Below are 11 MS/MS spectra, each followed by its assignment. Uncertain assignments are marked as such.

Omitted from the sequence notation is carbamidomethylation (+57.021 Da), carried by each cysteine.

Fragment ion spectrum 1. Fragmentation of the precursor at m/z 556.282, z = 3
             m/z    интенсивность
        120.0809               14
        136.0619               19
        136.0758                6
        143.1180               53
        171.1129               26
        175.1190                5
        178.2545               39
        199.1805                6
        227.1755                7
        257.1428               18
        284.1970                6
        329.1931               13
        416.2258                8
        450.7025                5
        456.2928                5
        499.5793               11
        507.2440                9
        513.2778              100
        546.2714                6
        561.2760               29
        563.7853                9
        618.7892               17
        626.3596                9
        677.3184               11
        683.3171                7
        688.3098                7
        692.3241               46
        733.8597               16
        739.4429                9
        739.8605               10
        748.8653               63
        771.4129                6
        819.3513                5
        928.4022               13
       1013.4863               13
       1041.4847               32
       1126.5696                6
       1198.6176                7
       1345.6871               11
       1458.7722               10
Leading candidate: AVIFDMGGVLIPSPGR and a calcium ion in place of two protons (+37.947 Da), position not fixed by the fragments
Probability correct: 90%
Not ruled out: -
Protein's organism: Homo sapiens
Ion assignments: 513.28 (y5); 748.87 (y14++); 143.12 (a2); 692.32 (y13++); 1041.48 (b10); 171.11 (b2); 257.14 (y5++); 618.79 (y12++); 120.08 (imm(F)); 329.19 (y3); 1013.49 (a10); 499.58 (y14+++); 739.86 (y14-H2O++); 626.36 (y6); 739.44 (y7); 416.23 (y4); 683.32 (y13-H2O++); 227.18 (internal LI); 284.20 (b3); 199.18 (internal LI-CO); 175.12 (y1)

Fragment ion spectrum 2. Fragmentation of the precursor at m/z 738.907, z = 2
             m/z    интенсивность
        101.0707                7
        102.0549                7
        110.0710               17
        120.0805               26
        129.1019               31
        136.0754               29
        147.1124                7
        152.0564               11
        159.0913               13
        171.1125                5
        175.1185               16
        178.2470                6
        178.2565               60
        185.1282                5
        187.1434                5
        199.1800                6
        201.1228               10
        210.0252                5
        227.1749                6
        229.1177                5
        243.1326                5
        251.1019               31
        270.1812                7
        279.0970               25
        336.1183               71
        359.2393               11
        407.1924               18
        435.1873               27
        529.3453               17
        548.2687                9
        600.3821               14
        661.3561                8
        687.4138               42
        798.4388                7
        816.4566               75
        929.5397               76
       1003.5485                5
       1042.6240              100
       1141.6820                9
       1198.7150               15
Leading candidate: unknown

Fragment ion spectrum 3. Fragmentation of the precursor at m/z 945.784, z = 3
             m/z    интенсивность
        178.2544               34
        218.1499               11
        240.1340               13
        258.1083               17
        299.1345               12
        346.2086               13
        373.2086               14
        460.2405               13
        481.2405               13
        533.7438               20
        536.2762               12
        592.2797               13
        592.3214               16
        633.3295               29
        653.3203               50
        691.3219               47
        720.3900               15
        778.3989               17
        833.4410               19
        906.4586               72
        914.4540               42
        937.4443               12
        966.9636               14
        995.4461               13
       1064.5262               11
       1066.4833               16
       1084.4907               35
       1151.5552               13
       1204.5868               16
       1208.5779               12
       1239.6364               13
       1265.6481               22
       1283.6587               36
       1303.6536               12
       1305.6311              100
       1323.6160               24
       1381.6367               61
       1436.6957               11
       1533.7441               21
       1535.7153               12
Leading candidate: QEGPATQVDSAVGTLPATS(ph)PQSTSVQAK
Probability correct: 50%
Not ruled out: -
Ion assignments: 1381.64 (y13); 691.32 (y13++); 1283.66 (y13-H3PO4); 1084.49 (b11); 1323.62 (b14-H2O); 1533.74 (b16-H2O); 258.11 (b2); 1066.48 (b11-H2O); 720.39 (y7); 346.21 (y3); 995.45 (b10-H2O); 218.15 (y2); 1436.70 (b15-H2O)

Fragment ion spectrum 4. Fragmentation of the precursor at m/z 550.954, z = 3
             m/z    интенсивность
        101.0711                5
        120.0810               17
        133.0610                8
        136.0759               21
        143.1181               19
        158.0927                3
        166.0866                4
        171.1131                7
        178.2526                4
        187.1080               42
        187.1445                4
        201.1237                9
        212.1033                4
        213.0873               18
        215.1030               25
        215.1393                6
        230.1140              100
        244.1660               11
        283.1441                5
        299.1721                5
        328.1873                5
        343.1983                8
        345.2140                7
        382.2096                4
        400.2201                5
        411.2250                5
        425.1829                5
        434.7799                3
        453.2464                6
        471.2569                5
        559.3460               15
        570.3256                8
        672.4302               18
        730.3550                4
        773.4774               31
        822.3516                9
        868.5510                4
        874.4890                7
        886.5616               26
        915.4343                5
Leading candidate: GLQTAVLSNNFYLPN
Probability correct: 99%
Not ruled out: -
Mods: none
Cleavages seen: 8 of 14
Protein's organism: Homo sapiens
Residues whose order the peaks leave open: G1-L2, L7-Y12
Ion assignments: 230.11 (y2); 136.08 (imm(Y)); 143.12 (a2); 213.09 (y2-NH3); 120.08 (imm(F)); 201.12 (internal LS); 133.06 (y1); 343.20 (y3); 570.33 (b6); 171.11 (b2); 453.25 (b5-H2O); 101.07 (imm(Q)); 471.26 (b5); 425.18 (internal NFY); 400.22 (b4); 299.17 (b3); 212.10 (y2-H2O); 382.21 (b4-H2O)

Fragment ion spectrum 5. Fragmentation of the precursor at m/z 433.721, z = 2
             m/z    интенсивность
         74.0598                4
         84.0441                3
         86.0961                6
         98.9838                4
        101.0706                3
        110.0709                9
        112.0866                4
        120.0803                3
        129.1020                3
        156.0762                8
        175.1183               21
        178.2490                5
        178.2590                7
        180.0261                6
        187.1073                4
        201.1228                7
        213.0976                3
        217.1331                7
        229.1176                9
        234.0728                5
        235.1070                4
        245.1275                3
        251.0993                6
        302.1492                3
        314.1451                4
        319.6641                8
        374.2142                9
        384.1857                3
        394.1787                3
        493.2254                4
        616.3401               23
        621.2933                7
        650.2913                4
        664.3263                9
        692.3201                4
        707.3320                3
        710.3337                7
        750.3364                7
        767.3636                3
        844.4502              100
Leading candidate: VEIEQAR plus a sodium ion in place of a proton (+21.982 Da), site not determined
Probability correct: 90%
Not ruled out: -
Protein's organism: Homo sapiens
Ion assignments: 175.12 (y1); 229.12 (b2); 374.21 (y3); 664.33 (a6); 319.66 (y5++); 201.12 (a2); 750.34 (y6-NH3); 86.10 (imm(L/I)); 493.23 (b4); 112.09 (imm(R-NH3)); 692.32 (b6); 767.36 (y6); 101.07 (imm(Q)); 84.04 (imm(E-H2O)); 384.19 (y6++)

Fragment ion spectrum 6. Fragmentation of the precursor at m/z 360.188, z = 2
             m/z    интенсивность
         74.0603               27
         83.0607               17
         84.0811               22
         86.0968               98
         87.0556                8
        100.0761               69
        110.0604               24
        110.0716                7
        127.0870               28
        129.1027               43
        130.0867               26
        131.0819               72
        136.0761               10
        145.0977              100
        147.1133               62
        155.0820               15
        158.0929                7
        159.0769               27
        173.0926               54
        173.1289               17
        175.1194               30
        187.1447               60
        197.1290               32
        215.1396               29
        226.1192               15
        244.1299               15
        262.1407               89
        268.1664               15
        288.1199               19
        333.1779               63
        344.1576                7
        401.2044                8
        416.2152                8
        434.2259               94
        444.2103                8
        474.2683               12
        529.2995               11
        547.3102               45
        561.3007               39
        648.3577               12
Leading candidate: SASLGER
Probability correct: 60%
Not ruled out: -
Ion assignments: 86.10 (imm(L/I)); 131.08 (a2); 561.30 (y5); 175.12 (y1); 159.08 (b2); 474.27 (y4); 416.22 (b5); 158.09 (y1-NH3); 344.16 (y3-NH3)

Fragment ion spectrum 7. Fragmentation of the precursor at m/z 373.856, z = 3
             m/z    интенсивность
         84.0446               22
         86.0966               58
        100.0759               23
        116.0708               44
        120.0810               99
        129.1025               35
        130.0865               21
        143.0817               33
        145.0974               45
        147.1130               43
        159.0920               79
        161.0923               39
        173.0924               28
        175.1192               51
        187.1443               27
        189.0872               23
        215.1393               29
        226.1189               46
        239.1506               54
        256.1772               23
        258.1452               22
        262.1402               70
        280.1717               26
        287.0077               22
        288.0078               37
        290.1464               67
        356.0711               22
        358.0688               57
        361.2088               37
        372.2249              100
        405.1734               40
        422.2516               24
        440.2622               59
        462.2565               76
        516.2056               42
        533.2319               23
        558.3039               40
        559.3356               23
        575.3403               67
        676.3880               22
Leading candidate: VRPSFQDDR
Probability correct: 99%
Not ruled out: -
Mods: none
Cleavages seen: 6 of 8
Protein's organism: Homo sapiens
Residues whose order the peaks leave open: V1-R2, P3-S4
Ion assignments: 120.08 (b2-NH3++); 290.15 (y2); 440.26 (b4); 239.15 (b2-NH3); 175.12 (y1); 516.21 (y4-NH3); 405.17 (y3); 422.25 (b4-H2O); 256.18 (b2); 533.23 (y4); 84.04 (imm(Q-NH3))

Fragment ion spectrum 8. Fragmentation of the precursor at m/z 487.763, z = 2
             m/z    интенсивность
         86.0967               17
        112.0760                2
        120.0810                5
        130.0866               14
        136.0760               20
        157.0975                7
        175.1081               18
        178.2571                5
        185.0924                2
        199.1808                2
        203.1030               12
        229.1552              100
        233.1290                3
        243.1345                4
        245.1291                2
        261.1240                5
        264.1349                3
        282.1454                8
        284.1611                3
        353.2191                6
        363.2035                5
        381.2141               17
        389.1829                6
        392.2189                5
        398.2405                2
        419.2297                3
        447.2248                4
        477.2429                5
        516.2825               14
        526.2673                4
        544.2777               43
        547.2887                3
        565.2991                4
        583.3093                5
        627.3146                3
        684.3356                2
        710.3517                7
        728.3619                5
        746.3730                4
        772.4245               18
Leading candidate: TTPPSVYPL
Probability correct: 50%
Not ruled out: -
Ion assignments: 229.16 (y2); 544.28 (internal PPSVY); 136.08 (imm(Y)); 175.11 (a2); 772.42 (y7); 381.21 (internal PPSV); 86.10 (imm(L/I)); 203.10 (b2); 282.15 (b3-H2O); 261.12 (internal YP); 392.22 (y3); 583.31 (b6); 728.36 (b7-H2O); 746.37 (b7); 565.30 (b6-H2O); 447.22 (internal PSVY); 233.13 (internal YP-CO); 284.16 (internal PSV); 185.09 (b2-H2O)

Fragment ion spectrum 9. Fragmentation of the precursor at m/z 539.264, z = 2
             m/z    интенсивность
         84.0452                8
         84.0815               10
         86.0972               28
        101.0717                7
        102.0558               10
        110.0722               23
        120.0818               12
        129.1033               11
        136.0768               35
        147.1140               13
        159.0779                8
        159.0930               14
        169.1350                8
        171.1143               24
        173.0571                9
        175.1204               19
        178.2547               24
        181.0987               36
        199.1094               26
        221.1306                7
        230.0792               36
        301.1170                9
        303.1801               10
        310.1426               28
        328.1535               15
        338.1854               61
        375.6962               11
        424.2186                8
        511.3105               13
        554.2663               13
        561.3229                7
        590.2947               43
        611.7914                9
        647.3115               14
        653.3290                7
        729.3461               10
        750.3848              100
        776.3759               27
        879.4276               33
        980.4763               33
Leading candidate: PTEPVTDYR
Probability correct: 99%
Not ruled out: -
Mods: none
Cleavages seen: 7 of 8
Protein's organism: Homo sapiens
Residues whose order the peaks leave open: T6-D7
Ion assignments: 750.38 (y6); 338.19 (y2); 181.10 (b2-H2O); 136.08 (imm(Y)); 980.48 (y8); 879.43 (y7); 310.14 (b3-H2O); 199.11 (b2); 171.11 (a2); 175.12 (y1); 328.15 (b3); 554.27 (y4); 375.70 (y6++); 102.06 (imm(E)); 84.05 (imm(E-H2O)); 653.33 (y5)

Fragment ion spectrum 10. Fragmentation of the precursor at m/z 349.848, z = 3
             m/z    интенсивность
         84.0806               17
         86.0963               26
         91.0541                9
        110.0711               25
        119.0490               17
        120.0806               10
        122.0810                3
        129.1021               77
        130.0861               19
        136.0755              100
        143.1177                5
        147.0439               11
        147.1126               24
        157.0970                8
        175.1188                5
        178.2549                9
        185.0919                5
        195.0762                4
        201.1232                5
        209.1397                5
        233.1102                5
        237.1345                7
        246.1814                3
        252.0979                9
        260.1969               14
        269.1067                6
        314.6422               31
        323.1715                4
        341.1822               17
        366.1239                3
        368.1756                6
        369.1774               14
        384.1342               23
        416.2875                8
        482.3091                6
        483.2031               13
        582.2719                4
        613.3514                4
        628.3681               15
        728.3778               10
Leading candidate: YGVDMHVVK
Probability correct: 95%
Not ruled out: -
Mods: none
Cleavages seen: 5 of 8
Protein's organism: Homo sapiens
Residues whose order the peaks leave open: Y1-V3, H6-V7
Ion assignments: 136.08 (imm(Y)); 129.10 (y1-H2O); 110.07 (imm(H)); 147.11 (y1); 384.13 (internal DMH); 130.09 (y1-NH3); 84.08 (imm(K-NH3)); 483.20 (internal VDMH); 728.38 (y6); 368.18 (internal MHV); 482.31 (y4); 613.35 (y5); 246.18 (y2)

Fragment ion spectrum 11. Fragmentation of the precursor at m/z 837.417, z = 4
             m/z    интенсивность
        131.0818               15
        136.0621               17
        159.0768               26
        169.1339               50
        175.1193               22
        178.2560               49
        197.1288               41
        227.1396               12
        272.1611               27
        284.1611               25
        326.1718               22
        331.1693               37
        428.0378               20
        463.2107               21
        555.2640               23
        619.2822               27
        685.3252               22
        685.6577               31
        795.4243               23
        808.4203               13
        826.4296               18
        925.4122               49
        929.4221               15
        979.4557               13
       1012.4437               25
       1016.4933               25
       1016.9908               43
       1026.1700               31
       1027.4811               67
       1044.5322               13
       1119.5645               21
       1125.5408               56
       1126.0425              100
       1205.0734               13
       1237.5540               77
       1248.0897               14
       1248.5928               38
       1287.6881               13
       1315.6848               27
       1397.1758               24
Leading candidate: SALPVSPSISSAPVPVEIENLPQSPGTDQHDR, carrying a sodium ion in place of a proton (+21.982 Da) at an undetermined site
Probability correct: 40%
Not ruled out: -
Ion assignments: 1126.04 (y20++ iso1); 1237.55 (y11); 1027.48 (y18++); 1125.54 (y20++); 169.13 (internal PV-CO); 925.41 (y8); 197.13 (internal PV); 1248.59 (y23++ iso1); 685.66 (y18+++ iso1); 272.16 (b3); 619.28 (y11++); 159.08 (b2); 284.16 (internal PVS); 1012.44 (y9); 555.26 (y4); 175.12 (y1); 685.33 (y18+++); 463.21 (y8++); 131.08 (a2); 929.42 (y16++); 1248.09 (y23++)

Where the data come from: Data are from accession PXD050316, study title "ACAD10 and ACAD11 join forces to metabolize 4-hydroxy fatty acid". Species: Homo sapiens. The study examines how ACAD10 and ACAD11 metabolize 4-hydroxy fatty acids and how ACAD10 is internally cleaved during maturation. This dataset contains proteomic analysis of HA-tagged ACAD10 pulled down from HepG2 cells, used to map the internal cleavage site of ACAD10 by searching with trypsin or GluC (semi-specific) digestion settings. The sample: material: cell lysate affinity pull-down; extract: anti-HA pull-down. The protease used was trypsin. The spectra come from Orbitrap Fusion Lumos, and fragmentation was by HCD.